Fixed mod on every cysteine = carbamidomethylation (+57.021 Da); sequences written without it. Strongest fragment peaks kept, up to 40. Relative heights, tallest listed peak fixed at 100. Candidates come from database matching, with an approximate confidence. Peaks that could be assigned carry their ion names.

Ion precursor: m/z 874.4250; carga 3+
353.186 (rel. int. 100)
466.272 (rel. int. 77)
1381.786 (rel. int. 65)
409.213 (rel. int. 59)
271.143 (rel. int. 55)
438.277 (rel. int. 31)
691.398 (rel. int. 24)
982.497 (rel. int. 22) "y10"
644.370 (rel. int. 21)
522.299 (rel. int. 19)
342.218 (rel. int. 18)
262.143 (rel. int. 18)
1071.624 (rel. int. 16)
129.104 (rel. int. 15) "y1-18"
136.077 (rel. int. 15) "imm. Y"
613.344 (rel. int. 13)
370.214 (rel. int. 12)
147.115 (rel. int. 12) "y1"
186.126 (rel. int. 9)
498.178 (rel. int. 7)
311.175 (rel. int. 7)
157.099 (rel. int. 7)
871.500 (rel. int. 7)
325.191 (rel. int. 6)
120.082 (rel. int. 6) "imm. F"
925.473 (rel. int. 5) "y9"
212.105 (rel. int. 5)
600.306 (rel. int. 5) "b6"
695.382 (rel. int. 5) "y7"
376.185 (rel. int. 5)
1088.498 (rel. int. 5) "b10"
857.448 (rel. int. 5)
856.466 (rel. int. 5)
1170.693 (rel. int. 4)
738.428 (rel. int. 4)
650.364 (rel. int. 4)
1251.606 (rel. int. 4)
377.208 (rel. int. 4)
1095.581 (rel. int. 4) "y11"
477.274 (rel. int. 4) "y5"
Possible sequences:
1) EDGGKLPEFDYTSSLGTEFATAASK (0.90)
PTMs: none
Cleavages seen: 8 of 24
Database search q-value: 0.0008
From protein: Foldase protein PrsA (prsA, A0AAW9K2S6)
Location: 181-205
Protein's organism: Carnobacterium maltaromaticum
Neutral mass: 2620.253 Da
Order not shown by the fragments: E1-L6, P7-D10, Y11-S14, T17-E18, F19-A20, T21-S24

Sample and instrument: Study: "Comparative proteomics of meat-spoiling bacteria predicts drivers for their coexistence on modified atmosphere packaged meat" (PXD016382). Proteolytic enzyme: trypsin. Peptides were fragmented with HCD and the spectra were recorded on Q Exactive HF-X.